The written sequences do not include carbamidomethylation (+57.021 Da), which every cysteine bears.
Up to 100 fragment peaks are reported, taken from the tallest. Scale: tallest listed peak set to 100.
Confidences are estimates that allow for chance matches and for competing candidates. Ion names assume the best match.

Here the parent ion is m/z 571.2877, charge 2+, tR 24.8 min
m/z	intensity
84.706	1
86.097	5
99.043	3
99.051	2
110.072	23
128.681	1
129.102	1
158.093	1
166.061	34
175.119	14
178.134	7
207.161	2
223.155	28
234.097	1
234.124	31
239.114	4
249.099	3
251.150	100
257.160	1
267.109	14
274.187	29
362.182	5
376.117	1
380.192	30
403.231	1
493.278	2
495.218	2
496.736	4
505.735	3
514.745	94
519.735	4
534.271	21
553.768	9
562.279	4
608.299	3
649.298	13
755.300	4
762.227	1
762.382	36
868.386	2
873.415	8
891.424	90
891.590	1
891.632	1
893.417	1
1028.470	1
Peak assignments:
- 86.097: immonium L/I
- 110.072: immonium H
- 158.093: y1-NH3+
- 175.119: y1+
- 223.155: a2+
- 239.114: internal HE-CO
- 249.099: internal HE-H2O
- 251.150: b2+
- 257.160: y2-NH3+
- 267.109: internal HE
- 274.187: y2+
- 362.182: b3-H2O+
- 376.117: internal DME
- 380.192: b3+
- 403.231: y3+
- 493.278: b4+
- 495.218: internal HELD
- 505.735: y8-H2O++
- 514.745: y8++
- 534.271: y4+
- 562.279: precursor-H2O++
- 608.299: b5+
- 649.298: y5+
- 762.382: y6+
- 868.386: b7+
- 873.415: y7-H2O+
- 891.424: y7+
Leading candidate: LHELDMEVR (99%)
Modifications: none | Precursor error: +1.0 ppm | Intensity explained: 83% | Bond coverage: 8 of 8 | Organism: Psylliodes chrysocephalus | Measured neutral mass: 1140.561 Da | Order not shown by the fragments: none

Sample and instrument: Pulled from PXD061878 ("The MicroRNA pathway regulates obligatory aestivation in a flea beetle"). The sample derives from Psylliodes chrysocephalus. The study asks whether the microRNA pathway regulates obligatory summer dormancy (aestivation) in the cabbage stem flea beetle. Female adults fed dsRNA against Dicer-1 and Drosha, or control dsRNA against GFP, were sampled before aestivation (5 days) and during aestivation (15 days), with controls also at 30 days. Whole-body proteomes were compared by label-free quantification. Conditions of this sample: material: whole body, adult females (pool of 4). The proteins were cleaved with trypsin. Spectra were acquired by HCD fragmentation; the instrument was Q Exactive.